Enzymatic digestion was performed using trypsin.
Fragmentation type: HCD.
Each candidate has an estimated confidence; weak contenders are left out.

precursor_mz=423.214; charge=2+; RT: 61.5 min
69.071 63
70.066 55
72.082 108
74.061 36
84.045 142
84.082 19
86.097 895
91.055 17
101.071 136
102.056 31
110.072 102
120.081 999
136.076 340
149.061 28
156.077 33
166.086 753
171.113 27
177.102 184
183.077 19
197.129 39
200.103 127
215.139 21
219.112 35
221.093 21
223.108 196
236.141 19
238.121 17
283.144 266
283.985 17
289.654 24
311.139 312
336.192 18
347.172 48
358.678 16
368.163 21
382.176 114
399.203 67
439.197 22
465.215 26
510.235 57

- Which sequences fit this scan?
  YFAQIGF
Probability correct: 0.90

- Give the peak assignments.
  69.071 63 unknown
70.066 55 unknown
72.082 108 unknown
74.061 36 unknown
84.045 142 imm. Q-NH3
84.082 19 unknown
86.097 895 imm. L/I
91.055 17 unknown
101.071 136 imm. Q
102.056 31 unknown
110.072 102 unknown
120.081 999 imm. F
136.076 340 imm. Y
149.061 28 unknown
156.077 33 unknown
166.086 753 y1
171.113 27 int. IG
177.102 184 unknown
183.077 19 unknown
197.129 39 unknown
200.103 127 int. AQ
215.139 21 unknown
219.112 35 int. FA
221.093 21 unknown
223.108 196 y2
236.141 19 unknown
238.121 17 unknown
283.144 266 a2
283.985 17 unknown
289.654 24 unknown
311.139 312 b2
336.192 18 y3
347.172 48 int. FAQ
358.678 16 unknown
368.163 21 unknown
382.176 114 b3
399.203 67 unknown
439.197 22 unknown
465.215 26 unknown
510.235 57 b4

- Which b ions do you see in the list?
  b2, b3 and b4.